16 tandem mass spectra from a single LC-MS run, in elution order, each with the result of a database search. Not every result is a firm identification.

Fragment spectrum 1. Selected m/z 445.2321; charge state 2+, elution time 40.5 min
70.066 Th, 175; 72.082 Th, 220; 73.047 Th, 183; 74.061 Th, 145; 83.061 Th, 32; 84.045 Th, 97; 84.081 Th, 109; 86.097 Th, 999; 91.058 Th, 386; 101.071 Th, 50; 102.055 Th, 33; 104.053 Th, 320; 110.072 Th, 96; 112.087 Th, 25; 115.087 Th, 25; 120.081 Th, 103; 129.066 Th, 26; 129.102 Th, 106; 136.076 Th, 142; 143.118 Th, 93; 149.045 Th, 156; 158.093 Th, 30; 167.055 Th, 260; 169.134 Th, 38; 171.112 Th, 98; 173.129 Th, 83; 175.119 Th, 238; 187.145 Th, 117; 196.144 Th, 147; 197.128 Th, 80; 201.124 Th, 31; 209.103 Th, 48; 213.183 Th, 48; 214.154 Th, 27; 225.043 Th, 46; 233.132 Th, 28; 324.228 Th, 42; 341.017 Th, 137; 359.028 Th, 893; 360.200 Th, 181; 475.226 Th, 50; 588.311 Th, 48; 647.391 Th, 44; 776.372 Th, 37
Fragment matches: 175.12 = y1, 360.20 = y3, 475.23 = y4, 588.31 = y5, 776.37 = y7, 171.11 = b2, 158.09 = y1-NH3, 143.12 = a2, 84.05 = imm. Q-NH3, 86.10 = imm. L/I, 101.07 = imm. Q, 104.05 = imm. M, 112.09 = imm. R-NH3
Interpretation: LGMLDGQR
Match confidence: confident
Could also be: none in contention
PTMs: none; Share of listed intensity explained: 36%; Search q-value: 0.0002

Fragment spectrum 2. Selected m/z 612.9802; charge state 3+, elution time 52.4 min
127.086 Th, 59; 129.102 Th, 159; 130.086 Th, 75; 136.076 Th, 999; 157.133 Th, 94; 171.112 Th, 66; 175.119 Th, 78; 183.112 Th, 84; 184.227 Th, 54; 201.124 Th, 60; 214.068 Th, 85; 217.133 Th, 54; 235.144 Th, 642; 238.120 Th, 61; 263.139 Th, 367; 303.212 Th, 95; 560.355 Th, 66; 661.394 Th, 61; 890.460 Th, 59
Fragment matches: 303.21 = y2, 560.36 = y5, 661.39 = y6, 890.46 = y8, 263.14 = b2, 129.10 = y1-H2O, 130.09 = y1-NH3, 235.14 = a2, 171.11 = internal GL, 183.11 = internal LS-H2O, 201.12 = internal LS, 136.08 = imm. Y
Interpretation: VYFPTGPGGANDTGLSRK
Match confidence: probable
Could also be: none in contention
PTMs: none; Share of listed intensity explained: 85%; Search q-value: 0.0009

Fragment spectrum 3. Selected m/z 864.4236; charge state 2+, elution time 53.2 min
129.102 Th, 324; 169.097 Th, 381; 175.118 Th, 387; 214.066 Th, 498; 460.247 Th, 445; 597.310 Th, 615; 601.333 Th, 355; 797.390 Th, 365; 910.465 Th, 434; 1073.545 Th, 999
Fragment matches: 175.12 = y1, 460.25 = y4, 597.31 = y5, 797.39 = y7, 910.47 = y8, 1073.55 = y9, 169.10 = internal PA
Interpretation: VDSPAGQYLAEHGVER
Match confidence: probable
Could also be: none in contention
PTMs: none; Share of listed intensity explained: 76%; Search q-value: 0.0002

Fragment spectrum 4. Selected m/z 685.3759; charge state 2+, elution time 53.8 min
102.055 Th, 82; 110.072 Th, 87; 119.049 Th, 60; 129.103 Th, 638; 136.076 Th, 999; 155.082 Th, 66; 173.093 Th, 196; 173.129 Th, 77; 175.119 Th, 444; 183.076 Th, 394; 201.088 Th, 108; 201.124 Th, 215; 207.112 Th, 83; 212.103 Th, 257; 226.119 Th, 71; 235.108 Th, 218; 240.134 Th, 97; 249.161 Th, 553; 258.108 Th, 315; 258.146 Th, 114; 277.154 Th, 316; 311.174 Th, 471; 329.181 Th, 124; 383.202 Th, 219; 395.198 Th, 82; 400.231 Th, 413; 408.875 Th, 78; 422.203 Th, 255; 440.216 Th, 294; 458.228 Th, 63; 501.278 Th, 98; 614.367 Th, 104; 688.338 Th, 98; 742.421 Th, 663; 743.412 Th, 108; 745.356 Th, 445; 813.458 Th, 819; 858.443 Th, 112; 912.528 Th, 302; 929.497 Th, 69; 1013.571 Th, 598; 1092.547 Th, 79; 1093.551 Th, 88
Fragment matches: 175.12 = y1, 400.23 = y3, 501.28 = y4, 614.37 = y5, 742.42 = y7, 813.46 = y8, 912.53 = y9, 1013.57 = y10, 201.09 = b2, 258.11 = b3, 458.23 = b5, 383.20 = y3-NH3, 183.08 = b2-H2O, 440.22 = b5-H2O, 102.06 = a1, 173.09 = a2, 173.13 = internal VT-CO, 201.12 = internal VT, 226.12 = internal PQ, 240.13 = internal GVT-H2O, 258.15 = internal GVT, 329.18 = internal AGVT
Interpretation: EAGVTVAGALTPQR
Match confidence: confident
Could also be: none in contention
PTMs: none; Share of listed intensity explained: 53%; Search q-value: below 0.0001

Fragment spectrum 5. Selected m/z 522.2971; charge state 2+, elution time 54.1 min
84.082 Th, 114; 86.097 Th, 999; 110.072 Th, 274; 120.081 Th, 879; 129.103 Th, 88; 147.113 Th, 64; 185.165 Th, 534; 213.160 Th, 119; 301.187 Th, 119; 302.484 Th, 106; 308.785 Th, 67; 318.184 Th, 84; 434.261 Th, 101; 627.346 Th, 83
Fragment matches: 147.11 = y1, 301.19 = y3, 627.35 = y7, 318.18 = b3, 129.10 = y1-H2O, 84.08 = imm. K-NH3, 86.10 = imm. L/I, 120.08 = imm. F
Interpretation: LGFVPGATPGK
Match confidence: probable
Could also be: none in contention
PTMs: none; Share of listed intensity explained: 67%; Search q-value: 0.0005

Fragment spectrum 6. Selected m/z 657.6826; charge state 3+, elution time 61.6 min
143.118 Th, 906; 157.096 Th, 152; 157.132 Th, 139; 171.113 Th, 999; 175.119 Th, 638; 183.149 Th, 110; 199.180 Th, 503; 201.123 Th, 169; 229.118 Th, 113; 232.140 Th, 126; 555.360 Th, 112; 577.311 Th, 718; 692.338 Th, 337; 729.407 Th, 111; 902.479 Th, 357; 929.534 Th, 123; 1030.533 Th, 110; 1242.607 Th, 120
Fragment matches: 175.12 = y1, 577.31 = y5, 692.34 = y6, 902.48 = y8, 1030.53 = y9, 1242.61 = y11, 171.11 = b2, 143.12 = a2, 201.12 = internal LS, 229.12 = internal LD
Interpretation: VALSTTRPDQPLDMATVR
Match confidence: probable
Could also be: none in contention
PTMs: none; Share of listed intensity explained: 76%; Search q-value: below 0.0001

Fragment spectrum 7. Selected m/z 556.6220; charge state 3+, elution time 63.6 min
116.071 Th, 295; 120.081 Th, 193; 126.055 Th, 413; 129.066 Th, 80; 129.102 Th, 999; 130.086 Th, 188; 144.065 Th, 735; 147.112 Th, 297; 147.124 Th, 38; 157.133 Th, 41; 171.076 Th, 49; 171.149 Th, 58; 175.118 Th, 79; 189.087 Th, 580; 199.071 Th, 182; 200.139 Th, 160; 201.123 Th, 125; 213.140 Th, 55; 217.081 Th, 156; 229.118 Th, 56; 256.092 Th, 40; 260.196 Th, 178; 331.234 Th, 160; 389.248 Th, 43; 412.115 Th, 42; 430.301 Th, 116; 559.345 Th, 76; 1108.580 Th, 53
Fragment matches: 147.11 = y1, 260.20 = y2, 331.23 = y3, 430.30 = y4, 559.35 = y5, 1108.58 = y10, 217.08 = b2, 129.10 = y1-H2O, 130.09 = y1-NH3, 199.07 = b2-H2O, 256.09 = b3-H2O, 189.09 = a2, 200.14 = internal AK, 201.12 = internal TV, 229.12 = internal VE, 120.08 = imm. F
Interpretation: DTGSAKFDSTVEVALK
Match confidence: probable
Could also be: none in contention
PTMs: none; Share of listed intensity explained: 65%; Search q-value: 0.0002

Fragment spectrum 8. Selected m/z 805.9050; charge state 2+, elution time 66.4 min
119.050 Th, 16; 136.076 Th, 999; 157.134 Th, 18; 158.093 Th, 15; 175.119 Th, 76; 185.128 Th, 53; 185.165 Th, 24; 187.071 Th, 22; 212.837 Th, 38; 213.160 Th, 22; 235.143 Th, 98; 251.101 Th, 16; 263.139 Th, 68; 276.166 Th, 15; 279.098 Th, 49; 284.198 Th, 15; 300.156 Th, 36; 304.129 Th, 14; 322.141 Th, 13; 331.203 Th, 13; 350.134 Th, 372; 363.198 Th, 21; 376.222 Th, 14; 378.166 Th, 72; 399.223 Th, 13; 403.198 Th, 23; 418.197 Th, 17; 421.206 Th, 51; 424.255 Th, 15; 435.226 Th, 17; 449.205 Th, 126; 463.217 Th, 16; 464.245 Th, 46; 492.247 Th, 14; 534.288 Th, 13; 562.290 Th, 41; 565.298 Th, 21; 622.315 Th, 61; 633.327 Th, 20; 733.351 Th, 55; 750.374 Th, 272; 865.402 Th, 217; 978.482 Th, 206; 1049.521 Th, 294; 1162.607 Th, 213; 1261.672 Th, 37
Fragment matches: 175.12 = y1, 276.17 = y2, 363.20 = y3, 464.25 = y4, 565.30 = y5, 622.32 = y6, 750.37 = y7, 865.40 = y8, 978.48 = y9, 1049.52 = y10, 1162.61 = y11, 1261.67 = y12, 187.07 = b2, 350.13 = b3, 449.21 = b4, 562.29 = b5, 633.33 = b6, 158.09 = y1-NH3, 733.35 = y7-NH3, 322.14 = a3, 421.21 = a4, 534.29 = a5, 157.13 = internal LA-CO, 185.13 = internal LA, 185.17 = internal VL-CO, 213.16 = internal VL, 235.14 = internal YV-CO, 251.10 = internal DY-CO, 263.14 = internal YV, 279.10 = internal DY, 284.20 = internal VLA, 300.16 = internal AID, 376.22 = internal YVL, 378.17 = internal DYV, 136.08 = imm. Y
Interpretation: ADYVLAIDQGTTSTR
Match confidence: confident
Could also be: none in contention
PTMs: none; Share of listed intensity explained: 95%; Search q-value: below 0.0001

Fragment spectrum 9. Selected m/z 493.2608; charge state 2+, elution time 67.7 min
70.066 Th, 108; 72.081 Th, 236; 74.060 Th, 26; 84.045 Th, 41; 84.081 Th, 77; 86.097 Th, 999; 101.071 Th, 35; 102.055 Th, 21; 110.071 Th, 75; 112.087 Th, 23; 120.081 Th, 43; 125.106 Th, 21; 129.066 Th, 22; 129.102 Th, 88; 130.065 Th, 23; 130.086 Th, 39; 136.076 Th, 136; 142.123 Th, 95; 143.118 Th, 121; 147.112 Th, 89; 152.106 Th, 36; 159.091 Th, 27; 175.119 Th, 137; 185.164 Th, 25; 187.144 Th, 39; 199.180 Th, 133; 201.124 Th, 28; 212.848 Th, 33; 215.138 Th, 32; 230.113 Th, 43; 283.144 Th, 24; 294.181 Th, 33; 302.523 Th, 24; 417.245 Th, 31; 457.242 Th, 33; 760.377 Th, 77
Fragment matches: 147.11 = y1, 294.18 = y2, 457.24 = y3, 215.14 = b2, 129.10 = y1-H2O, 130.09 = y1-NH3, 187.14 = a2, 230.11 = internal TQ, 74.06 = imm. T, 84.05 = imm. Q-NH3, 84.08 = imm. K-NH3, 86.10 = imm. L/I, 101.07 = imm. Q, 120.08 = imm. F, 136.08 = imm. Y, 159.09 = imm. W
Interpretation: LTQWYFK
Match confidence: probable
Could also be: none in contention
PTMs: none; Share of listed intensity explained: 58%; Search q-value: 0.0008

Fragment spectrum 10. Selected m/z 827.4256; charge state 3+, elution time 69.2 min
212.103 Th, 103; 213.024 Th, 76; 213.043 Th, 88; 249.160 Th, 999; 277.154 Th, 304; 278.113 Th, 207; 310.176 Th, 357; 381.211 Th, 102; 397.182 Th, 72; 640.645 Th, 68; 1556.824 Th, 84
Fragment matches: 310.18 = y2, 381.21 = y3, 1556.82 = y13, 277.15 = b2, 249.16 = a2, 212.10 = internal NP, 278.11 = internal YN, 397.18 = internal PNGQ
Interpretation: IYNPNGQHYTSVDRDLLLAYK
Match confidence: possible
Could also be: none in contention

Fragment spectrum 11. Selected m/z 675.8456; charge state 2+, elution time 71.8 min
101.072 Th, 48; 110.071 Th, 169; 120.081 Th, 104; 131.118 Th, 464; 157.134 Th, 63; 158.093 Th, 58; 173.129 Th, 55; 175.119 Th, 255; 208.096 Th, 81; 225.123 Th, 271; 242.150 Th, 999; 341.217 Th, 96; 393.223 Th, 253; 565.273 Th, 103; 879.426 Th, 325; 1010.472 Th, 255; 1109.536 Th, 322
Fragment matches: 175.12 = y1, 393.22 = y3, 565.27 = y5, 879.43 = y8, 1010.47 = y9, 1109.54 = y10, 242.15 = b2, 341.22 = b3, 158.09 = y1-NH3, 225.12 = b2-NH3, 101.07 = imm. Q, 120.08 = imm. F
Interpretation: LQVMSQVGDFAR
Match confidence: confident
Could also be: none in contention
PTMs: none; Share of listed intensity explained: 79%; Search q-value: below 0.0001

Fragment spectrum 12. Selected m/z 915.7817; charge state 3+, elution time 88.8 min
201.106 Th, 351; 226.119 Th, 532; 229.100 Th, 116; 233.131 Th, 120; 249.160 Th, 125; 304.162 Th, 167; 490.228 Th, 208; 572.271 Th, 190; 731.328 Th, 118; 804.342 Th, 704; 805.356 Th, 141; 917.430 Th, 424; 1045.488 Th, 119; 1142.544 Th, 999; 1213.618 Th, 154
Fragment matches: 304.16 = y2, 490.23 = y4, 804.34 = y7, 917.43 = y8, 1045.49 = y9, 1142.54 = y10, 201.11 = internal PM-CO, 226.12 = internal PQ, 229.10 = internal PM
Interpretation: AGYPMGDVRPPLTTFPQLGQEGEER
Match confidence: probable
Could also be: none in contention
PTMs: none; Share of listed intensity explained: 81%; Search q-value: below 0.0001

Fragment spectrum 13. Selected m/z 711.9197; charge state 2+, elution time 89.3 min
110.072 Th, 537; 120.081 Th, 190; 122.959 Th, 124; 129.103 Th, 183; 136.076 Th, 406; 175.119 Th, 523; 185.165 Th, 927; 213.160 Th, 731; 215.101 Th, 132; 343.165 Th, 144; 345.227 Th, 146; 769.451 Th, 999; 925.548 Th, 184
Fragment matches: 175.12 = y1, 345.23 = y3, 769.45 = y7, 925.55 = y9, 213.16 = b2, 185.17 = a2, 215.10 = internal VD
Interpretation: LVVDAGVPLVDAVR
Match confidence: probable
Could also be: none in contention
PTMs: none; Share of listed intensity explained: 70%; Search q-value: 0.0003

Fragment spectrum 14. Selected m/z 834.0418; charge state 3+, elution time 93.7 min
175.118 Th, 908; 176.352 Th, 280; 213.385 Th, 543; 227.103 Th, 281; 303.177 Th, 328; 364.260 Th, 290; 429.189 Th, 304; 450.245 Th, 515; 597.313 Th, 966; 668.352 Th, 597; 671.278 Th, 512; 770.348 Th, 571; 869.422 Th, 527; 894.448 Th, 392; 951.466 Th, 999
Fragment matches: 175.12 = y1, 303.18 = y2, 450.25 = y3, 597.31 = y4, 668.35 = y5, 894.45 = y7, 951.47 = y8, 671.28 = b6, 770.35 = b7, 869.42 = b8, 227.10 = internal PE
Interpretation: GFDHVDVVYESGEDGPEAFFQR
Match confidence: probable
Could also be: none in contention
PTMs: none; Share of listed intensity explained: 82%; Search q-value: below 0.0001

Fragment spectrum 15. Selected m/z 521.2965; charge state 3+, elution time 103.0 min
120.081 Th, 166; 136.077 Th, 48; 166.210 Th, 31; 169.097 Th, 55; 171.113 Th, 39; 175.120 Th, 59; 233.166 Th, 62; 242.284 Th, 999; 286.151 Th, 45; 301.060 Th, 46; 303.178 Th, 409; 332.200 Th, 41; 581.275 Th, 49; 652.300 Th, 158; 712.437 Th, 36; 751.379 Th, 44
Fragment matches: 175.12 = y1, 303.18 = y2, 581.28 = y4, 652.30 = y5, 751.38 = y6, 332.20 = b3, 712.44 = b7, 286.15 = y2-NH3, 233.17 = a2, 169.10 = internal PA, 171.11 = internal AV, 120.08 = imm. F, 136.08 = imm. Y
Interpretation: LFAVLPAVVAYDQR
Match confidence: confident
Could also be: none in contention
PTMs: none; Share of listed intensity explained: 53%; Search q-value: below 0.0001

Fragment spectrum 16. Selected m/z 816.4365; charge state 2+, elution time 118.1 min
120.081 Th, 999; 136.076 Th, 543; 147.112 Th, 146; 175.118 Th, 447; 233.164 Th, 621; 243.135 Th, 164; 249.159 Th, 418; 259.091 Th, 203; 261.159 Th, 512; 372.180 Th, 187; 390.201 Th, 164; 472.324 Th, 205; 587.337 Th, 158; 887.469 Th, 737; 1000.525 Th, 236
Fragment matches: 175.12 = y1, 472.32 = y4, 261.16 = b2, 390.20 = b3, 233.16 = a2, 243.14 = internal LE, 259.09 = internal EE, 120.08 = imm. F
Interpretation: FLEELIAGGDDLLAR
Match confidence: probable
Could also be: none in contention
PTMs: none; Share of listed intensity explained: 58%; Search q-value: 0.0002

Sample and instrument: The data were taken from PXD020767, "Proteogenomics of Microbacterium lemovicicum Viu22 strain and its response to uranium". The sample comes from Microbacterium sp. LEw-1055. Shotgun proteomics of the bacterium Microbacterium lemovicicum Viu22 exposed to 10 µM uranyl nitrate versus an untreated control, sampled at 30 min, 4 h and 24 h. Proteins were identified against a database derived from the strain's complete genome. Sample details: strain: Viu22. The digestion used trypsin. Source instrument: Q Exactive HF.